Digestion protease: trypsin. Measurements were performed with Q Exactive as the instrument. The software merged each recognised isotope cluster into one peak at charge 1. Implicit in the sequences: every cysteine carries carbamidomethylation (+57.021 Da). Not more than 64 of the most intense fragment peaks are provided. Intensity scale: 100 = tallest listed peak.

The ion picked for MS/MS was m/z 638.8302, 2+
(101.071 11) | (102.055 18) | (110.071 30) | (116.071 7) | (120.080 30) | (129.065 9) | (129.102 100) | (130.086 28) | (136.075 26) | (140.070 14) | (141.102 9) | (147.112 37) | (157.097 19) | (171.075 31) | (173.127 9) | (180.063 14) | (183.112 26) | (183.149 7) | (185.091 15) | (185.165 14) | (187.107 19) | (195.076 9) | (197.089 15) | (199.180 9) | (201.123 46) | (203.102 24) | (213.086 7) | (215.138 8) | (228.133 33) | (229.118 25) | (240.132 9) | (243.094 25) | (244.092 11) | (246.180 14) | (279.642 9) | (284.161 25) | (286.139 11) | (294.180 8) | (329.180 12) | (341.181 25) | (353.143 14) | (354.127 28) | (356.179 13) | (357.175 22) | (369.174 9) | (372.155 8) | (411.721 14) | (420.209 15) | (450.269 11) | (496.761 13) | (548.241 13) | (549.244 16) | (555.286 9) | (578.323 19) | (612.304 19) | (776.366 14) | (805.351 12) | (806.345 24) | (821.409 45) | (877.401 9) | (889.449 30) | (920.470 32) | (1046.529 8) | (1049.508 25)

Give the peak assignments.
y1 +K 147.112
y2 +V 246.180
y4 +GF 450.269
y5 +Q 578.323
y7 +NE 821.409
y8 +V 920.470
y9 +E 1049.508
b2 +AG 129.065
b3 +V 228.133
b4 +E 357.175
y1-H2O 129.102
y1-NH3 130.086
a2 101.071
a4 329.180
internal GVE 286.139
Imm-E 102.055
Imm-F 120.080

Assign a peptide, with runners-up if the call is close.
1. AGVEVNEQGFVK, probability 0.99

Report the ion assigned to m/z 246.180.
The peak at m/z 246.180 is y2: the last 2 residues (VK), charge 1+.

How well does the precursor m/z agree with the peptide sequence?
The deviation from the calculated m/z of 638.8302 is -0.1 ppm.

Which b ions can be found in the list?
b2, b3 and b4.

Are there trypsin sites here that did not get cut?
It has none.